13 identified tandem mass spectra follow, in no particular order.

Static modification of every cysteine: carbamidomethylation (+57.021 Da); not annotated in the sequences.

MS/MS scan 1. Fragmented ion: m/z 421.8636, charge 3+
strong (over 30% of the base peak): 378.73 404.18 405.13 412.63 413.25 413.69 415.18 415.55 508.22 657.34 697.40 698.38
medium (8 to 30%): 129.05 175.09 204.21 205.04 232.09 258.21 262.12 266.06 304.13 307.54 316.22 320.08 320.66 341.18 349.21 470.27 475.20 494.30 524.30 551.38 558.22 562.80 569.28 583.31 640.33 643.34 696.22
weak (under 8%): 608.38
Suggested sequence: ERGDGAAVDAM[Oxidation]R
Probability correct: 0.90
Mods: oxidation on M11 | Calculated mass: 1262.5673 Da | Precursor mass error: +1.3 ppm | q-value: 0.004 | Taxon: Acidithiobacillus caldus | Neutral mass: 1262.569 Da | Residues the ladder does not order: E1-D4, G5-A7, D9-M11
Identified fragments: y1+ at 175.09; y4+ at 508.22; y8++ at 404.18; b7+ at 657.34; b8++ at 378.73; a2+ or b5++ at 258.21; y2-H2O+ or y5++ at 304.13

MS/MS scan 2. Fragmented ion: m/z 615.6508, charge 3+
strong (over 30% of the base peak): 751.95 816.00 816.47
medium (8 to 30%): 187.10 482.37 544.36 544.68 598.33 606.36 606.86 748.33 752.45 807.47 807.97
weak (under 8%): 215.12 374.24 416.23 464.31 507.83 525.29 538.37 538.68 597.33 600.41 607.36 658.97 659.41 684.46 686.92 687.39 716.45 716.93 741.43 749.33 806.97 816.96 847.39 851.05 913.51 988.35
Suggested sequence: TIQADSAEHLYEQLVK
Probability correct: 0.90
Mods: none | Calculated mass: 1843.9316 Da | Precursor mass error: -0.6 ppm | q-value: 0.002 | Taxon: Acidithiobacillus caldus | Neutral mass: 1843.931 Da | Residues the ladder does not order: T1-I2, S6-A7, E8-K16
Identified fragments: y11++ at 658.97; y12++ at 716.45; y13++ at 751.95; y14++ at 816.00; y14+++ at 544.36; b2+ at 215.12; b7+ at 687.39; y14-H2O++ at 806.97; a2+ at 187.10; y5-H2O+ or b6-H2O+ at 598.33; b11-H2O++ or y10-H2O++ at 606.36

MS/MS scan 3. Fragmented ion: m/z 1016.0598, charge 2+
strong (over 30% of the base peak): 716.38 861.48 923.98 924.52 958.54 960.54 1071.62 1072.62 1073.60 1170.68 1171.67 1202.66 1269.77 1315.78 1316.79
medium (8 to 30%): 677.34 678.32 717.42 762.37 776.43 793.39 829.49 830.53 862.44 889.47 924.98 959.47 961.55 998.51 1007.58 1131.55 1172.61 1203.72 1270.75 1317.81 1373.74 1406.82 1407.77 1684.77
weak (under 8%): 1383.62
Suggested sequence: ALPDDIHVVIEIPQGSSIK
Probability correct: 0.99
Mods: none | Calculated mass: 2030.1048 Da | Precursor mass error: +0.1 ppm | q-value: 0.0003 | Taxon: Acidithiobacillus caldus | Neutral mass: 2030.105 Da | Residues the ladder does not order: A1-L2, P3-I6, P13-S16, S17-K19
Identified fragments: y7+ at 716.38; y8+ at 829.49; y9+ at 958.54; y10+ at 1071.62; y11+ at 1170.68; y12+ at 1269.77; y13+ at 1406.82; y17++ at 923.98; b7+ at 762.37; b8+ at 861.48; b9+ at 960.54; b11+ at 1202.66; b12+ at 1315.78; b16+ at 1684.77; y7+ 13C at 717.42; y8+ 13C at 830.53; b8+ 13C at 862.44; y9+ 13C at 959.47; b9+ 13C at 961.55; y10+ 13C at 1072.62; y11+ 13C at 1171.67; b11+ 13C at 1203.72; y12+ 13C at 1270.75; b12+ 13C at 1316.79; y13+ 13C at 1407.77

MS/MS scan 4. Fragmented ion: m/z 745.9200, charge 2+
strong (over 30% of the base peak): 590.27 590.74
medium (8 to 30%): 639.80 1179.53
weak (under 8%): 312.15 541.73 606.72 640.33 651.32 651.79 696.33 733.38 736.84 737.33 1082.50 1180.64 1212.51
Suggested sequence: VIVPPPATVDAANAR
Probability correct: 0.90
Mods: none | Calculated mass: 1489.8253 Da | Precursor mass error: +0.1 ppm | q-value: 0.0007 | Taxon: Acidithiobacillus caldus | Neutral mass: 1489.825 Da | Residues the ladder does not order: P4-R15
Identified fragments: y12+ at 1179.53; y12++ at 590.27; y13++ at 639.80; y14++ at 696.33; b3+ at 312.15; y12+ 13C at 1180.64

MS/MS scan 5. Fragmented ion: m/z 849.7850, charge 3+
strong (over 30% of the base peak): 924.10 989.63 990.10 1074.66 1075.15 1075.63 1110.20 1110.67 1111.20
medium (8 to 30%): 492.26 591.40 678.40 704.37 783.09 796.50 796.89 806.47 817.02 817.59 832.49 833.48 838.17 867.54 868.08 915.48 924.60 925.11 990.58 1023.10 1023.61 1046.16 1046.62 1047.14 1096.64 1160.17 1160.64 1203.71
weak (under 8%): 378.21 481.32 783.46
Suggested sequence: AASVAGLMITTEAMITELPKKEDK
Probability correct: 0.90
Mods: none | Calculated mass: 2546.3336 Da | Precursor mass error: -0.2 ppm | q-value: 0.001 | Taxon: Acidithiobacillus caldus | Neutral mass: 2546.333 Da | Residues the ladder does not order: A1-V4, T11-K24
Identified fragments: y14++ at 817.02; y15++ at 867.54; y16++ at 924.10; y17++ at 989.63; y18++ at 1046.16; y19++ at 1074.66; y20++ at 1110.20; b10+ at 915.48; b9-H2O+ or y22-H2O+++ at 796.50

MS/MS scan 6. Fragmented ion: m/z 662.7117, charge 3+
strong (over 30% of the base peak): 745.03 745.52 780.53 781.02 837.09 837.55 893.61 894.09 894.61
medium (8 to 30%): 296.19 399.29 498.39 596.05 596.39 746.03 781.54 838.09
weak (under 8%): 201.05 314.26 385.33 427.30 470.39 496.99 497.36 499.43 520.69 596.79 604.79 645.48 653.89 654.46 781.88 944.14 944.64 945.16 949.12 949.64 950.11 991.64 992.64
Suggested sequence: VTLIAPIAMEEGLRFAVR
Probability correct: 0.90
Mods: none | Calculated mass: 1985.1132 Da | Precursor mass error: +0.0 ppm | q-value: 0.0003 | Taxon: Acidithiobacillus caldus | Neutral mass: 1985.113 Da | Residues the ladder does not order: P6-R18
Identified fragments: y13++ at 745.03; y14++ at 780.53; y15++ at 837.09; y16++ at 893.61; y16+++ at 596.39; y17++ at 944.14; b2+ at 201.05; b3+ at 314.26; b4+ at 427.30; b5+ at 498.39; b3-H2O+ at 296.19; a4+ at 399.29; b5+ 13C at 499.43

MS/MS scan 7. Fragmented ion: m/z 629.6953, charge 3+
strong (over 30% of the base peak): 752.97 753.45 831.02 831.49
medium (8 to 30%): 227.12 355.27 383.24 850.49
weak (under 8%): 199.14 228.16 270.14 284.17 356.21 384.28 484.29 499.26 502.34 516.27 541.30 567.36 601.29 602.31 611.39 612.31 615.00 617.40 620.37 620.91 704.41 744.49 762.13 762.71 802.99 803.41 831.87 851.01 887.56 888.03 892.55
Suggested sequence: ILGVPLEVVHDAQDLLR
Probability correct: 0.90
Mods: none | Calculated mass: 1886.0625 Da | Precursor mass error: +0.8 ppm | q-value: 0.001 | Neutral mass: 1886.064 Da | Residues the ladder does not order: P5-Q13, D14-R17
Identified fragments: y4+ at 516.27; y13++ at 752.97; y15++ at 831.02; y16++ at 887.56; b2+ at 227.12; b3+ at 284.17; b4+ at 383.24; y2-H2O+ at 270.14; b8-H2O+ at 803.41; a2+ at 199.14; a4+ at 355.27

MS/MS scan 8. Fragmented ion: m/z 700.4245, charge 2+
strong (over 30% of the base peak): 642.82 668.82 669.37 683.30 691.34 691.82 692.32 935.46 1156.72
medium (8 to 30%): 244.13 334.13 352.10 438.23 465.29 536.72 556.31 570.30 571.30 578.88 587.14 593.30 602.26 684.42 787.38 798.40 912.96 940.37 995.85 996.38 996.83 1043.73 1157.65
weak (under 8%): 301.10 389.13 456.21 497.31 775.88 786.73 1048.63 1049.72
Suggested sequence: SRIAKYPVQLPK
Probability correct: 0.90
Mods: none | Calculated mass: 1398.8347 Da | Precursor mass error: -0.2 ppm | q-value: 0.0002 | Taxon: Acidithiobacillus caldus | Neutral mass: 1398.834 Da | Residues the ladder does not order: S1-R2, A4-K5, Y6-K12
Identified fragments: y9+ at 1043.73; y10+ at 1156.72; b5+ at 556.31; b7-H2O+ at 798.40; y2+ or b2+ at 244.13; y10++ or b10++ at 578.88; prec-H2O++ at 691.34; y10+ 13C at 1157.65

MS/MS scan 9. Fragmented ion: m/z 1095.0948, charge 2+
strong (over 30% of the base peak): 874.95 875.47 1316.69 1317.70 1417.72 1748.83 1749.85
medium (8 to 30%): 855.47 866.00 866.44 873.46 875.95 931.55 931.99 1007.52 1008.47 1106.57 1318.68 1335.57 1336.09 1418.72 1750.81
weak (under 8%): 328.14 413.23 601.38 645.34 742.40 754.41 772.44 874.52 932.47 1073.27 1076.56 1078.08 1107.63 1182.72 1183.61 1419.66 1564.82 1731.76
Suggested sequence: LVDLPSFTPIVDQYGNAIVK
Probability correct: 0.90
Mods: none | Calculated mass: 2188.1780 Da | Precursor mass error: -1.3 ppm | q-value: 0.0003 | Taxon: Acidithiobacillus caldus | Neutral mass: 2188.175 Da | Residues the ladder does not order: L1-D3, P5-S6, P9-I10, D12-Y14, G15-K20
Identified fragments: y6+ at 601.38; y9+ at 1007.52; y10+ at 1106.57; y12+ at 1316.69; y13+ at 1417.72; y14+ at 1564.82; y16+ at 1748.83; y16++ at 874.95; y17++ at 931.99; b3+ at 328.14; b7+ at 772.44; b8+ at 873.46; b11+ at 1182.72; y16-H2O++ at 866.00; b7-H2O+ at 754.41; b8-H2O+ at 855.47; y9+ 13C at 1008.47; y10+ 13C at 1107.63; y12+ 13C at 1317.70; y13+ 13C at 1418.72; y16+ 13C at 1749.85

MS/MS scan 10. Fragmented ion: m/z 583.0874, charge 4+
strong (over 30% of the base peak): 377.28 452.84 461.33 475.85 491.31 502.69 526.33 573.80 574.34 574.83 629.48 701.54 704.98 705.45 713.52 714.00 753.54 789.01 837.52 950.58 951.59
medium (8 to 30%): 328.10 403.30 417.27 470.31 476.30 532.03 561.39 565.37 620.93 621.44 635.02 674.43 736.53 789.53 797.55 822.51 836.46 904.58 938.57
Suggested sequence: VAAKPTPAPAPAPAPAPAPIAPVEK
Probability correct: 0.90
Mods: none | Calculated mass: 2328.3206 Da | Precursor mass error: -0.0 ppm | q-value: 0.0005 | Taxon: Acidithiobacillus caldus | Neutral mass: 2328.320 Da | Residues the ladder does not order: V1-A8, P11-A12, P13-A16, P17-A18, I20-K25
Identified fragments: y7++ at 377.28; y9++ at 461.33; y13++ at 629.48; y15++ at 713.52; y17++ at 797.55; b8+ at 736.53; b9++ at 417.27; b10+ at 904.58; b10++ at 452.84; b16++ at 704.98; b18++ at 789.01; b19++ at 837.52; y7+ or b17++ at 753.54

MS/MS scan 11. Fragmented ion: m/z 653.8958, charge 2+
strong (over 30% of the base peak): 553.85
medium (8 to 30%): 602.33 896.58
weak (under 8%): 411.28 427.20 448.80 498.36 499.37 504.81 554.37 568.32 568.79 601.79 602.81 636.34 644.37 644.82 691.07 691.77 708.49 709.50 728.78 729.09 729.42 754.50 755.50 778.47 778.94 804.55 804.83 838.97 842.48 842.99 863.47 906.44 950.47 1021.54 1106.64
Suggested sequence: SIPLPVNALGVAR
Probability correct: 0.90
Mods: none | Calculated mass: 1305.7769 Da | Precursor mass error: +0.1 ppm | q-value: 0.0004 | Taxon: Acidithiobacillus caldus | Neutral mass: 1305.777 Da | Residues the ladder does not order: S1-I2, P3-L4, P5-R13
Identified fragments: y9+ at 896.58; y11+ at 1106.64; y11++ at 553.85; y5-NH3+ at 498.36; y6-H2O+ at 568.32

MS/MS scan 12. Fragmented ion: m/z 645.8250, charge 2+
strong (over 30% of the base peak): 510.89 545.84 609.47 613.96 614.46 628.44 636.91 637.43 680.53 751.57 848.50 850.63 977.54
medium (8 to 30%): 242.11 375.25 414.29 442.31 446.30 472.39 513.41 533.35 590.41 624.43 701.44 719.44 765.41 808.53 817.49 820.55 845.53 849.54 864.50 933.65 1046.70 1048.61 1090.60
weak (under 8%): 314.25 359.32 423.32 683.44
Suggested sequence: SLIEEEGSADLK
Probability correct: 0.99
Mods: none | Calculated mass: 1289.6351 Da | Precursor mass error: +0.3 ppm | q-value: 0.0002 | Taxon: Acidithiobacillus caldus | Neutral mass: 1289.635 Da | Residues the ladder does not order: S1-L2, D10-K12
Identified fragments: y3+ at 375.25; y4+ at 446.30; y5+ at 533.35; y6+ at 590.41; y7+ at 719.44; y8+ at 848.50; y9+ at 977.54; y10+ at 1090.60; y10++ at 545.84; b3+ at 314.25; b6+ at 701.44; b8+ at 845.53; b8++ at 423.32; b6-H2O+ at 683.44; a8+ at 817.49; prec-H2O++ at 636.91; y8+ 13C at 849.54

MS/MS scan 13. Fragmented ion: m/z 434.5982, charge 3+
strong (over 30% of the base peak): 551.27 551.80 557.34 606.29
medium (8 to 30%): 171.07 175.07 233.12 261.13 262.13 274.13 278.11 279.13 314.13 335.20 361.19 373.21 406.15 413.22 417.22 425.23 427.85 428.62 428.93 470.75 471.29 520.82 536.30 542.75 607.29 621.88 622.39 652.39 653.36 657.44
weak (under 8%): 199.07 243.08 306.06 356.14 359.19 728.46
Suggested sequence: RYRVVAPVVSR
Probability correct: 0.90
Mods: none | Calculated mass: 1300.7728 Da | Precursor mass error: -0.0 ppm | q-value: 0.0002 | Neutral mass: 1300.773 Da | Residues the ladder does not order: R1-A6, P7-V8
Identified fragments: y1+ at 175.07; y3+ at 361.19; y5+ at 557.34; b6++ at 373.21; b8++ at 471.29; b9++ at 520.82; b6-NH3+ at 728.46; prec-H2O+++ at 428.93

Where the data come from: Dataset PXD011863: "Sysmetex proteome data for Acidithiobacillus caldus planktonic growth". The material is from Acidithiobacillus caldus. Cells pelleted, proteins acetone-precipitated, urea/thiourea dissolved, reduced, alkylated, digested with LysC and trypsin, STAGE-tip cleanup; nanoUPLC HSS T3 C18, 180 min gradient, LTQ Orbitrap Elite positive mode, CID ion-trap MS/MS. Protease for the digest: trypsin. The instrument was LTQ Orbitrap Elite. Fragment masses are of low resolution, good to about 0.5 m/z.